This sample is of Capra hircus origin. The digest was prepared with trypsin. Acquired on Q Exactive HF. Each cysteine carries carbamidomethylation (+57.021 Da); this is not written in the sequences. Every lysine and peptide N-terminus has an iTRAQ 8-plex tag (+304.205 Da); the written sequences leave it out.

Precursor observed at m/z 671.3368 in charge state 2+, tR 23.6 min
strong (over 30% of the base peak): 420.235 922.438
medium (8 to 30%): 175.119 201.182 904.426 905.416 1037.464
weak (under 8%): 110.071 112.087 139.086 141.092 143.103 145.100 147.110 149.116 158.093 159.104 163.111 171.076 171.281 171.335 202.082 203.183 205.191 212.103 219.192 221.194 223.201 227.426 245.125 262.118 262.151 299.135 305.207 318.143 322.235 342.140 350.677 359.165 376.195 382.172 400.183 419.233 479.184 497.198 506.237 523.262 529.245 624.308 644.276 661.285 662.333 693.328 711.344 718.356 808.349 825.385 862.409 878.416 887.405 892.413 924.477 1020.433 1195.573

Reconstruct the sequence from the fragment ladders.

A precursor at m/z 671.3368 with charge 2+ means a neutral mass of 1340.659 Da.

y ladder from the C-terminus, baseline water + proton = 19.018:
y1 175.119: +156.101 = R
y2 262.151: +87.032 = S
y3 376.195: +114.044 = N
y4 523.262: +147.067 = F
y5 624.308: +101.046 = T
y6 711.344: +87.036 = S
y7 825.385: +114.041 = N
y8 922.438: +97.053 = P
From: last y ion; to: whole peptide (MH+); difference: 419.23 = D with the terminal +304.21

The spectrum matches DPNSTFNSR, whose calculated mass is 1340.663 Da.

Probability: 99%
Peak assignments: 112.087 [R-NH3 immonium] | 158.093 [y(1)-NH3] | 175.119 [y(1)] | 202.082 [int(NS)] | 212.103 [int(PN)] | 245.125 [y(2)-NH3] | 262.118 [int(FN)] | 262.151 [y(2)] | 299.135 [int(PNS)] | 359.165 [y(3)-NH3] | 376.195 [y(3)] | 400.183 [int(PNST)] | 420.235 [b(1)] | 506.237 [y(4)-NH3] | 523.262 [y(4)] | 624.308 [y(5)] | 662.333 [precursor-H2O²⁺] | 693.328 [y(6)-H2O] | 711.344 [y(6)] | 808.349 [y(7)-NH3] | 825.385 [y(7)] | 904.426 [y(8)-H2O] | 905.416 [y(8)-NH3] | 922.438 [y(8)]